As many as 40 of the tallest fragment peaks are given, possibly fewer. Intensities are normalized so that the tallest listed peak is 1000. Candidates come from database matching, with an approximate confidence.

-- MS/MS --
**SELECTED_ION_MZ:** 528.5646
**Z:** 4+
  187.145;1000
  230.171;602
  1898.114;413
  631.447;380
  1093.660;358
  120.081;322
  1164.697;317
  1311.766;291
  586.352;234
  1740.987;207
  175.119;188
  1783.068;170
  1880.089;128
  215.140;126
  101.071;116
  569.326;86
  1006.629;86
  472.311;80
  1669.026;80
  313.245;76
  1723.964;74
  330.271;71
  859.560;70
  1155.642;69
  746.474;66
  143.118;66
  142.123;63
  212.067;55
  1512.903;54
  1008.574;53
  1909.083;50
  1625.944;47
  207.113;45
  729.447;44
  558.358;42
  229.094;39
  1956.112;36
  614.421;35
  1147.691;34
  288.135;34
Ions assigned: 175.119 -> y1, 631.447 -> y3, 746.474 -> y4, 859.560 -> y5, 1006.629 -> y6, 1093.660 -> y7, 1164.697 -> y8, 1311.766 -> y9, 1669.026 -> y10, 1783.068 -> y11, 215.140 -> b2, 614.421 -> y3-NH3, 729.447 -> y4-NH3, 1880.089 -> y12-NH3, 187.145 -> a2, 229.094 -> internal-NN, 472.311 -> internal-NK(tmt), 586.352 -> internal-NNK(tmt), 120.081 -> imm. F, 230.171 -> intact tag
Sequence: TLNNK(tmt)FASFIDK(tmt)VR, almost certain, 99%
Elemental formula: C91[13C]8H161N23[15N]2O25; Calculated mass: 2110.2305 Da; Backbone bonds with an ion: 11 of 13; Precursor neutral mass: 2110.229 Da

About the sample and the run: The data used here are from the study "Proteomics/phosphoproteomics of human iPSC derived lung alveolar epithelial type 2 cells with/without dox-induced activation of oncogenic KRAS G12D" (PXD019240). The specimen is from Homo sapiens. The sample: strain: iPSC line with NKX2-1 GFP and SFTPC tdTomato reporters; material: iPSC-derived alveolar epithelial type 2 cells; genotype: doxycycline-inducible KRAS G12D in AAVS1; extract: whole proteome; tmt mix: doxycycline vs vehicle. Proteins were digested with trypsin. Measurements were performed with Q Exactive HF-X as the instrument. The software merged each recognised isotope cluster into one peak at charge 1.